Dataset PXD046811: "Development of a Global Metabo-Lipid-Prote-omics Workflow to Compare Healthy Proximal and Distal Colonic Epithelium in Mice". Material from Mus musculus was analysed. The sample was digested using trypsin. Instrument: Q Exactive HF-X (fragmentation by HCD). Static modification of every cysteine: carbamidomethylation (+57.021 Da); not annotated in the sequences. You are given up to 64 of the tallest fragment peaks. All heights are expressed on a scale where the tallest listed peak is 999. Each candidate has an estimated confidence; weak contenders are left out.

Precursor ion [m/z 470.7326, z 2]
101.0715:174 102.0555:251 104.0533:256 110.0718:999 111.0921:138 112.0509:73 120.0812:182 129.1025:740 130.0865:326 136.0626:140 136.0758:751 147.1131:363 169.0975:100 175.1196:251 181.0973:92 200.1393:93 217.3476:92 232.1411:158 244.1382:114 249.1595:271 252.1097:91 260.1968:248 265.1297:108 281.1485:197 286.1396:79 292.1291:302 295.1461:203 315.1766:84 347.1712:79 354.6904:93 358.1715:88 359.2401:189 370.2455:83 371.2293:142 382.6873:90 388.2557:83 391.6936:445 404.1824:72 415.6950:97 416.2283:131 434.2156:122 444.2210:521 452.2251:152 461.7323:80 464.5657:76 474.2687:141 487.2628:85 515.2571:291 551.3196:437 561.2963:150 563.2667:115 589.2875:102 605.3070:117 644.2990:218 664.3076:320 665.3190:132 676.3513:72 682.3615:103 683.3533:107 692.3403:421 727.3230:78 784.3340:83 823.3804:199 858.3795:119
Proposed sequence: YLTMEAGR [likely, 75%]; SRAEGYEK with an M+1 precursor [unlikely, 5%]
Measured neutral mass: 939.451 Da
Peak identities, assuming the first: 102.0555 is E immonium | 104.0533 is M immonium | 136.0758 is Y immonium | 175.1196 is y1 | 232.1411 is y2 | 249.1595 is a2 | 461.7323 is p-H2O++ | 563.2667 is y5 | 664.3076 is y6